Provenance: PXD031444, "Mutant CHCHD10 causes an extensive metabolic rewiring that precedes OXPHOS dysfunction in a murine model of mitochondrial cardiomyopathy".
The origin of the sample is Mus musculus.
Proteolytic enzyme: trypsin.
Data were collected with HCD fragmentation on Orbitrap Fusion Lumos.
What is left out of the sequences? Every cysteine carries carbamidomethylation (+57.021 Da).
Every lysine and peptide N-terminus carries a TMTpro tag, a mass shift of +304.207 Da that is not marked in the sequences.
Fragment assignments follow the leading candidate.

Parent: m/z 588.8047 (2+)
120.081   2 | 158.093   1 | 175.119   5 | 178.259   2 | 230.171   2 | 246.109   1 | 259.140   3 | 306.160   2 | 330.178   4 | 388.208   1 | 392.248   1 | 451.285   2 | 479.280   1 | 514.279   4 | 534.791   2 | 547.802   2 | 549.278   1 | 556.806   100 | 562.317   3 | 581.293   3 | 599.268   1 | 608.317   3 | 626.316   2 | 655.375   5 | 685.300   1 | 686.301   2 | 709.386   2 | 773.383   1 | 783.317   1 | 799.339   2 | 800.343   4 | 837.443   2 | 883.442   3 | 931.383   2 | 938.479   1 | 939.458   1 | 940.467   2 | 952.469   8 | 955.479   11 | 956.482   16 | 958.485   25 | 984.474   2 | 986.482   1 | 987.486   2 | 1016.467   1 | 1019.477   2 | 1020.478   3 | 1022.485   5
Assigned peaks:
y1 +R 175.119
b1 +S 392.248
b2 +S 479.280
b3 +M(+15.99) 626.316
b4 +F 773.383
y1-NH3 158.093
y2-NH3 259.140
b3-CH4SO 562.317
b4-CH4SO 709.386
b5-CH4SO 837.443
b6-H2O 984.474
a2 451.285
precursor-CH4SO²⁺ 556.806
imm. F 120.081
Top candidate: SSM(+15.99)FQTR
Chance of being right: 90%
Formula: C43[13C]7H82N12[15N]2O16S | Calculated mass: 1175.5929 Da | Precursor error: +1.6 ppm | Share of listed intensity explained: 51% | Bonds covered: 5 of 6 | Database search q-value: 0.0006 | Protein match: Platelet glycoprotein 4 (Cd36, Q08857) | Protein positions: 167-173 | Residues whose order the peaks leave open: Q5-T6